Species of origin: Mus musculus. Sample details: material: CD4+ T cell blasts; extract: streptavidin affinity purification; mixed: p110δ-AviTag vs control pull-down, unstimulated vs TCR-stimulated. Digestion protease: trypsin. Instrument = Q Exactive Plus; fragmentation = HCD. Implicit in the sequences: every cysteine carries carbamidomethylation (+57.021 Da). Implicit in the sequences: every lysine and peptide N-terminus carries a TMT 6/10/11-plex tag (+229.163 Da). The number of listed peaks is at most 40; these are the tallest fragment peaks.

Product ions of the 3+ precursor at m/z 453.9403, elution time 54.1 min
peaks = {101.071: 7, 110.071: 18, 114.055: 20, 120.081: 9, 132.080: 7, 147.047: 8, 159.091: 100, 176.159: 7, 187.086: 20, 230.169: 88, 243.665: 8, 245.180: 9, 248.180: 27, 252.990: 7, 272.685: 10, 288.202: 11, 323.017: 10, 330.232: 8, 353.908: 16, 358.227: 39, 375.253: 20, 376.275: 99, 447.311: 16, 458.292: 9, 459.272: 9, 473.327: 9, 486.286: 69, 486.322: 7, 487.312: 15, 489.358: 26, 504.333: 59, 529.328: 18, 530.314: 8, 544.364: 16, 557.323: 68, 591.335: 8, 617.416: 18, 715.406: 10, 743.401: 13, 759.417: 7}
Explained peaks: 376.275 -> y1, 504.333 -> y2, 617.416 -> y3, 358.227 -> b1, 486.286 -> b2, 557.323 -> b3, 743.401 -> b4, 486.322 -> y2-H2O, 330.232 -> a1, 458.292 -> a2, 529.328 -> a3, 715.406 -> a4, 101.071 -> immonium Q, 159.091 -> immonium W, 230.169 -> cleaved tag
Best candidate: QQAWIQK
Confidence: 99%
PTMs: only the fixed ones
Formula: C57[13C]8H104N14[15N]2O15
Calculated mass: 1358.8076 Da
Mass error: -6.3 ppm
Matched intensity: 66%
Backbone bonds with an ion: 6 of 6
Protein: Cell growth-regulating nucleolar protein (Lyar, Q08288)
Position in protein: 74-80
Residues the ladder does not order: none